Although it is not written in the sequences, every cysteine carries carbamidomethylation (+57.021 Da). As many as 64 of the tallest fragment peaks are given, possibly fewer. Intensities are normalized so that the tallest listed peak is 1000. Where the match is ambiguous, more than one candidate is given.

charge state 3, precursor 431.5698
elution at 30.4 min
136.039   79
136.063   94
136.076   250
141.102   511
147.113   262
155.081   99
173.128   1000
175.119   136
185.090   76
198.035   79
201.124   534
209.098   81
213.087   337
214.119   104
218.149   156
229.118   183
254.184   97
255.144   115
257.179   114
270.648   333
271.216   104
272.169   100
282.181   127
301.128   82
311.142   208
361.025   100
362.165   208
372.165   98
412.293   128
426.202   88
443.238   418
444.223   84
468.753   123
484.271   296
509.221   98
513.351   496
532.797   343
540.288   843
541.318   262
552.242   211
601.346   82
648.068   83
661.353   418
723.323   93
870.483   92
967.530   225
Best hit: VEPPGQGDPLRK [good, 90%]
Mods: none
Elemental formula: C56H93N17O18
Error: -0.7 ppm
Explained intensity: 27%
Backbone bonds with an ion: 5 of 11
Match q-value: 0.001
From protein: L-carnitine dehydratase/bile acid-inducible protein (Rmet_2125, Q1LLH2)
Position in protein: 37-48
Organism: Cupriavidus metallidurans
Residues the ladder does not order: V1-E2, G5-D8, P9-R11
What each peak is:
ion	m/z
y1	147.113
a2	201.124
b2	229.118
y4(2+)	257.179
y9(2+)	484.271
y4	513.351
y10(2+)	532.797
internal PPGQGD	552.242
y8	870.483
y9	967.530

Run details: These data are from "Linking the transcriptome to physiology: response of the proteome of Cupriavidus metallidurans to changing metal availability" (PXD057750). The biological source of the sample is Cupriavidus metallidurans CH34. Sample details: medium: Tris-buffered mineral salt medium with sodium gluconate. The protease used was trypsin. Precursors were fragmented using HCD; instrument: Orbitrap Exploris 480.